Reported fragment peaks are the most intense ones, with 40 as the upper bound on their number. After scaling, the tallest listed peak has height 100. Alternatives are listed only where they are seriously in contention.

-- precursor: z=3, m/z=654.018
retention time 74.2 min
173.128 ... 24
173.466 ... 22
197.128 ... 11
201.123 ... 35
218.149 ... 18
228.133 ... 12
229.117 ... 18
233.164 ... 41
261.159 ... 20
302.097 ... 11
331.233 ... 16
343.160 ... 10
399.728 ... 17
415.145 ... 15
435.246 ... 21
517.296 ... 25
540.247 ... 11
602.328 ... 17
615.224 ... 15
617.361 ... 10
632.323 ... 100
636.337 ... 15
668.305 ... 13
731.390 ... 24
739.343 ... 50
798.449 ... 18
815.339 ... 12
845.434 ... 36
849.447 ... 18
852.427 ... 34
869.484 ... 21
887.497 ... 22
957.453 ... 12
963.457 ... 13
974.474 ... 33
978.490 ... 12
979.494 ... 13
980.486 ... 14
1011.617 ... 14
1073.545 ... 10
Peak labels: 218.15 [y2+ +AK] | 331.23 [y3+ +I] | 517.30 [y5+ +GE] | 632.32 [y6+ +N[Deamidated]] | 731.39 [y7+ +V] | 845.43 [y8+ +N] | 974.47 [y9+ +E] | 1073.55 [y10+ +V] | 261.16 [b2+ +FL] | 602.33 [b6+] | 887.50 [b9+ +LTA] | 201.12 [y2-NH3+] | 957.45 [y9-NH3+] | 798.45 [b8-H2O+] | 869.48 [b9-H2O+] | 233.16 [a2+] | 229.12 [internal-VE] | 302.10 [internal-N[Deamidated]GE] | 343.16 [internal-VEN]
Assignment: FLGQGVLTAVENVN[Deamidated]GEIAK (0.99)
Mods: deamidation on N14
Molecular formula: C87H142N22O29
Backbone bonds with an ion: 10 of 18
Observed mass: 1959.032 Da
Order not fixed by the main ion series: F1-L2, G3-V6, L7-A9, G15-E16, A18-K19

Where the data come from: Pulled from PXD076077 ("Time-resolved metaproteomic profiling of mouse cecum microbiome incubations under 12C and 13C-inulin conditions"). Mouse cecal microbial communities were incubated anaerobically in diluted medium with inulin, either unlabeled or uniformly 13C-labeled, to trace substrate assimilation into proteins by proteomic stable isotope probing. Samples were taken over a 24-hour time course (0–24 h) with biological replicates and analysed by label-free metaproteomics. The protease here was trypsin. Precursors were fragmented using HCD; instrument: Orbitrap Fusion.